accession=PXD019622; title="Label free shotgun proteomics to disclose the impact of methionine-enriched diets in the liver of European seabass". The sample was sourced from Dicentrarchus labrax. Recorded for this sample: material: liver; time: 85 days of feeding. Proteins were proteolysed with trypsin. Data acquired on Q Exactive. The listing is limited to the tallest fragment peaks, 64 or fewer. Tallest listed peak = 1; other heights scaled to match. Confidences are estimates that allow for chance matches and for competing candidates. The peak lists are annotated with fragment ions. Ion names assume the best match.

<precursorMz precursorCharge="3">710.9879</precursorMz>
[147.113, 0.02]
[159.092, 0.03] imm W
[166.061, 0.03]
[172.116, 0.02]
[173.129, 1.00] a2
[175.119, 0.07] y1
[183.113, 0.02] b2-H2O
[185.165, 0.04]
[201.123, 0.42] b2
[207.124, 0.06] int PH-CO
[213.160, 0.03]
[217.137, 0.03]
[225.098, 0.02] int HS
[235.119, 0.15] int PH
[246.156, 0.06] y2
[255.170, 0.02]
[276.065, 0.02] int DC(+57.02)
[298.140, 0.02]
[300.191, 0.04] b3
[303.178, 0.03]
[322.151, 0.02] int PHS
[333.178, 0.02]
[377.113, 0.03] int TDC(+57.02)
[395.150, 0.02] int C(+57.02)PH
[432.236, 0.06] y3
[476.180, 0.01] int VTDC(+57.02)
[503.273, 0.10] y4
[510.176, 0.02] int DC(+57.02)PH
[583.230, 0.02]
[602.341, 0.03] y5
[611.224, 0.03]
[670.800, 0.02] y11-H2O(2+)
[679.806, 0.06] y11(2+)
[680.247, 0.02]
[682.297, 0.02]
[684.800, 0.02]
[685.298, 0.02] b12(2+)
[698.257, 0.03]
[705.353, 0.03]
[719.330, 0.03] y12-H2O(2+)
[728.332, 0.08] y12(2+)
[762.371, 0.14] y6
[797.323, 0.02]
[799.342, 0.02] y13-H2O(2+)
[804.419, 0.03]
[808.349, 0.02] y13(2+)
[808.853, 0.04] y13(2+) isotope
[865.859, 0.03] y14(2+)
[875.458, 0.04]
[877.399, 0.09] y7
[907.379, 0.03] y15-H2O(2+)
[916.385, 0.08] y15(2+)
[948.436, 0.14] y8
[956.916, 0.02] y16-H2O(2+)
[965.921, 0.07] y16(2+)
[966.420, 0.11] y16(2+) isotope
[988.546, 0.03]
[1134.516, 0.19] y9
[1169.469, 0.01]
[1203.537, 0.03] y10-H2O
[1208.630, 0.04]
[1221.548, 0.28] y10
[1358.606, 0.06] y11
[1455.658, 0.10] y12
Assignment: SLVTDC(+57.02)PHSWADC(+57.02)VAWAR
Estimated probability: 0.99
Modifications: carbamidomethylation on C6 and carbamidomethylation on C13; Formula: C92H135N27O28S2; Error: +0.3 ppm; Matched intensity: 86%; Bond coverage: 16 of 17; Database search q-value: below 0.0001; Measured neutral mass: 2129.942 Da; Residues whose order the peaks leave open: S1-L2
Further peaks fit a co-eluting peptide: LVGYLAVSLSDQR, charge 2, m/z 710.89; its peaks: 213.160 is b2, 303.178 is y2, 705.353 is y6, 804.419 is y7, 875.458 is y8, 988.546 is y9, 1208.630 is y11